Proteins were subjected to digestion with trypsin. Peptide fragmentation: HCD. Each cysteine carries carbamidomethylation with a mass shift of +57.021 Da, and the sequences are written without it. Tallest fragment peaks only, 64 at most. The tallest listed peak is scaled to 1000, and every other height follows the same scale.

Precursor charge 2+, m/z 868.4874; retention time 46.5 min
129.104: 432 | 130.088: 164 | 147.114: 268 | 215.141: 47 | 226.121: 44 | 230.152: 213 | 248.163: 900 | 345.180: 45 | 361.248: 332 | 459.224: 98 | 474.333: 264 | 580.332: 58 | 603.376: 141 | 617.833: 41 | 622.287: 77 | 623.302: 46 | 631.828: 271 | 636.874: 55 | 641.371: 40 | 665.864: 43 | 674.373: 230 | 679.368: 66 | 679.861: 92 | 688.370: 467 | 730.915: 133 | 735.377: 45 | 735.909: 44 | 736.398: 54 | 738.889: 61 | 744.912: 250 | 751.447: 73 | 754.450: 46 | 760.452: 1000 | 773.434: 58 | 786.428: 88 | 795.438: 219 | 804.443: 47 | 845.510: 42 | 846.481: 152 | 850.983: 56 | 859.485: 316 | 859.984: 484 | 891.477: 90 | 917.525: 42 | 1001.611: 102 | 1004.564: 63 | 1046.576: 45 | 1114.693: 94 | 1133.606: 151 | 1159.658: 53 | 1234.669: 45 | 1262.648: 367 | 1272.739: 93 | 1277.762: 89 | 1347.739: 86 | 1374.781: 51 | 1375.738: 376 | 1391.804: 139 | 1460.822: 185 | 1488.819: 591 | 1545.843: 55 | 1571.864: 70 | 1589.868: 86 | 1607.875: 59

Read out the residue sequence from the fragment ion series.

Since the precursor at m/z 868.4874 has charge 2+, its neutral mass is 1734.960 Da.

From a start of water plus a proton (19.018), the y ions read from the C-terminal end:
y1 147.114: +128.096 = K
y2 248.163: +101.049 = T
y3 361.248: +113.085 = L/I
y4 474.333: +113.085 = L/I
y5 603.376: +129.043 = E
y7 845.510: +242.134 = a gap consistent with E + L/I, or K + N
y8 1001.611: +156.101 = R
y9 1114.693: +113.082 = L/I
y10 1277.762: +163.069 = Y
y11 1391.804: +114.042 = N
How far from the last y ion to MH+? 344.16 = a stretch of undetermined residues

b ladder from the N-terminus, baseline proton = 1.007:
b? 345.180: +344.173 = a stretch of undetermined residues
b? 459.224: +114.044 = N
b? 622.287: +163.063 = Y
b? 735.377: +113.090 = L/I
b? 891.477: +156.100 = R
b? 1004.564: +113.087 = L/I
b? 1133.606: +129.042 = E
b? 1262.648: +129.042 = E
b? 1375.738: +113.090 = L/I
b? 1488.819: +113.081 = L/I
b? 1589.868: +101.049 = T
Gap between the last b ion and the whole peptide (MH+, less water): 128.09 = K

Combined: (344.173 Da)NYLRLEELLTK. These steps give only the mass of each gap. L is written for L/I.

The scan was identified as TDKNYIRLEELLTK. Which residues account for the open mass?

344.173: TDK, 344.170 by calculation
Calculated mass 1734.952 Da; observed 1734.960 Da.

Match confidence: 99%
Fragment assignments: 129.104 y1-H2O | 130.088 y1-NH3 | 147.114 y1 | 215.141 internal LT | 230.152 y2-H2O | 248.163 y2 | 345.180 b3 | 361.248 y3 | 459.224 b4 | 474.333 y4 | 603.376 y5 | 622.287 b5 | 631.828 b10 2+ | 679.368 b11-H2O 2+ | 679.861 b11-NH3 2+ | 688.370 b11 2+ | 735.377 b6 | 735.909 b12-H2O 2+ | 736.398 b12-NH3 2+ | 744.912 b12 2+ | 751.447 y12-H2O 2+ | 760.452 y12 2+ | 786.428 b13-H2O 2+ | 795.438 b13 2+ | 845.510 y7 | 859.485 parent-H2O 2+ | 859.984 parent-NH3 2+ | 891.477 b7 | 1001.611 y8 | 1004.564 b8 | 1114.693 y9 | 1133.606 b9 | 1262.648 b10 | 1277.762 y10 | 1347.739 a11 | 1374.781 y11-NH3 | 1375.738 b11 | 1391.804 y11 | 1460.822 a12 | 1488.819 b12 | 1571.864 b13-H2O | 1589.868 b13